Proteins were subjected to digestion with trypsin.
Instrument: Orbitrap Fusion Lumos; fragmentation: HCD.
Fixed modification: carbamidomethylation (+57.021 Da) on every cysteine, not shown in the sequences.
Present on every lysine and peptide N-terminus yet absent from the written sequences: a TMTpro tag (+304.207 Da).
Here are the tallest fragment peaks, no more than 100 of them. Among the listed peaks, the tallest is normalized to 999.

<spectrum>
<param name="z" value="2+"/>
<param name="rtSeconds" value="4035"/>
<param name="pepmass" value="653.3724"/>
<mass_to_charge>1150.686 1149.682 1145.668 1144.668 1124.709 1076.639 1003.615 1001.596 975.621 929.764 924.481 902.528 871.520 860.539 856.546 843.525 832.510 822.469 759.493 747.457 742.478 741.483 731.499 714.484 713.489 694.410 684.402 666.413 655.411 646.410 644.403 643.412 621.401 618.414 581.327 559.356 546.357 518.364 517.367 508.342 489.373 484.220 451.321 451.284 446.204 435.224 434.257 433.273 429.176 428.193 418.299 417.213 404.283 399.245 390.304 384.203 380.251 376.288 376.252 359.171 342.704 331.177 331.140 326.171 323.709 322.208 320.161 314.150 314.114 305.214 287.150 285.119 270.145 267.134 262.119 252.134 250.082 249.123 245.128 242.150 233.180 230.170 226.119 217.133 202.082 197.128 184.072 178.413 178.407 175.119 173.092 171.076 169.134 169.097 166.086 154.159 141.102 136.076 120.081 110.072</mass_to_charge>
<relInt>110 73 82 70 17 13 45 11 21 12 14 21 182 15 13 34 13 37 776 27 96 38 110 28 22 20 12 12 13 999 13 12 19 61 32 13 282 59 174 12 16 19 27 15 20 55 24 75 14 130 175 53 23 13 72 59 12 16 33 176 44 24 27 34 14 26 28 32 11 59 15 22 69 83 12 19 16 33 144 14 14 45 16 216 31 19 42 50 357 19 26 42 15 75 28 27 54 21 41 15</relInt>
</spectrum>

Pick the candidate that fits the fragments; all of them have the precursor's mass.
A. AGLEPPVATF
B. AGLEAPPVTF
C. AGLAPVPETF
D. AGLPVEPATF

Option: D; peptide: AGLPVEPATF. Matched b and y ions per candidate: 5 for A, 5 for B, 5 for C and 9 for D.

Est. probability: 99%
Matched peaks: imm F (120.08), y1 (166.09), y2-H2O (249.12), y2 (267.13), intact tag (305.21), y3-H2O (320.16), b1 (376.25), y4-H2O (417.21), b2 (433.27), y4 (435.22), a3 (518.36), b3 (546.36), b4 (643.41), a5 (714.48), b5 (742.48), a6 (843.53), b6 (871.52)